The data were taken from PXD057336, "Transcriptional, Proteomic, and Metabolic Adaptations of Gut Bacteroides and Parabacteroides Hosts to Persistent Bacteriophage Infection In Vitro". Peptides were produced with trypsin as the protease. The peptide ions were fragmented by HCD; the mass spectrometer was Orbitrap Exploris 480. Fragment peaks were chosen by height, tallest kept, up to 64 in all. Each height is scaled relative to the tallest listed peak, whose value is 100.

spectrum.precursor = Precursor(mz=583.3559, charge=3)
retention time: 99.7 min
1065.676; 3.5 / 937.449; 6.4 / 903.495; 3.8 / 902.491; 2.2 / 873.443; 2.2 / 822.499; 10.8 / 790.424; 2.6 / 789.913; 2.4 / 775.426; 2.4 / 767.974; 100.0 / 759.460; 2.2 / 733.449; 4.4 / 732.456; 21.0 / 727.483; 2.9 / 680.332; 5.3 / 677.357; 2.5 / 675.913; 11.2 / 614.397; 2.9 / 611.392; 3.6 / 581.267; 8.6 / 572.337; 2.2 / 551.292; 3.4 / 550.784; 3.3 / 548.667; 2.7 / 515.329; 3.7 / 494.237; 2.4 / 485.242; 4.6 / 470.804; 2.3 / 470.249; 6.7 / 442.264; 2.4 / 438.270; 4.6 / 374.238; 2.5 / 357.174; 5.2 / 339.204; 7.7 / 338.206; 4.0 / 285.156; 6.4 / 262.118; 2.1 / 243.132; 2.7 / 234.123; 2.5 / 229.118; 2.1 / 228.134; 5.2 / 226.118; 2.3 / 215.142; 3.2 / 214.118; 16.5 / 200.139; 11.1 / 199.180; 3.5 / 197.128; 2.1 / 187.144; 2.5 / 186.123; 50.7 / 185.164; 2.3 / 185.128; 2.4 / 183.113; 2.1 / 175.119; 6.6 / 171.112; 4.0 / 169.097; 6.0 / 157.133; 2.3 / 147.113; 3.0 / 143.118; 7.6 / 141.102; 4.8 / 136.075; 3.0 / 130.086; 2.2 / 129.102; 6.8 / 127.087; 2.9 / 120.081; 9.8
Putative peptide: NVALERPIQLVNILR (confidence 99%)
Mods: none | Explained intensity: 63% | Cleavages seen: 9 of 14 | Measured neutral mass: 1747.046 Da | Order not fixed by the main ion series: N1-V2, P7-Q9, N12-L14
Peak labels:
1065.676; 3.5 "y9" / 937.449; 6.4 "unassigned" / 903.495; 3.8 "unassigned" / 902.491; 2.2 "unassigned" / 873.443; 2.2 "unassigned" / 822.499; 10.8 "unassigned" / 790.424; 2.6 "unassigned" / 789.913; 2.4 "unassigned" / 775.426; 2.4 "unassigned" / 767.974; 100.0 "y13²⁺" / 759.460; 2.2 "y13-NH3²⁺" / 733.449; 4.4 "unassigned" / 732.456; 21.0 "y12²⁺" / 727.483; 2.9 "y6" / 680.332; 5.3 "unassigned" / 677.357; 2.5 "unassigned" / 675.913; 11.2 "y11²⁺" / 614.397; 2.9 "y5" / 611.392; 3.6 "y10²⁺" / 581.267; 8.6 "unassigned" / 572.337; 2.2 "unassigned" / 551.292; 3.4 "unassigned" / 550.784; 3.3 "unassigned" / 548.667; 2.7 "unassigned" / 515.329; 3.7 "y4" / 494.237; 2.4 "unassigned" / 485.242; 4.6 "unassigned" / 470.804; 2.3 "unassigned" / 470.249; 6.7 "unassigned" / 442.264; 2.4 "unassigned" / 438.270; 4.6 "unassigned" / 374.238; 2.5 "unassigned" / 357.174; 5.2 "unassigned" / 339.204; 7.7 "int PIQ" / 338.206; 4.0 "unassigned" / 285.156; 6.4 "b3" / 262.118; 2.1 "unassigned" / 243.132; 2.7 "int LE" / 234.123; 2.5 "unassigned" / 229.118; 2.1 "unassigned" / 228.134; 5.2 "int NI" / 226.118; 2.3 "unassigned" / 215.142; 3.2 "unassigned" / 214.118; 16.5 "b2" / 200.139; 11.1 "int NI-CO" / 199.180; 3.5 "unassigned" / 197.128; 2.1 "unassigned" / 187.144; 2.5 "unassigned" / 186.123; 50.7 "a2" / 185.164; 2.3 "unassigned" / 185.128; 2.4 "int AL" / 183.113; 2.1 "unassigned" / 175.119; 6.6 "y1" / 171.112; 4.0 "int VA" / 169.097; 6.0 "unassigned" / 157.133; 2.3 "int AL-CO" / 147.113; 3.0 "unassigned" / 143.118; 7.6 "int VA-CO" / 141.102; 4.8 "unassigned" / 136.075; 3.0 "unassigned" / 130.086; 2.2 "unassigned" / 129.102; 6.8 "unassigned" / 127.087; 2.9 "unassigned" / 120.081; 9.8 "unassigned"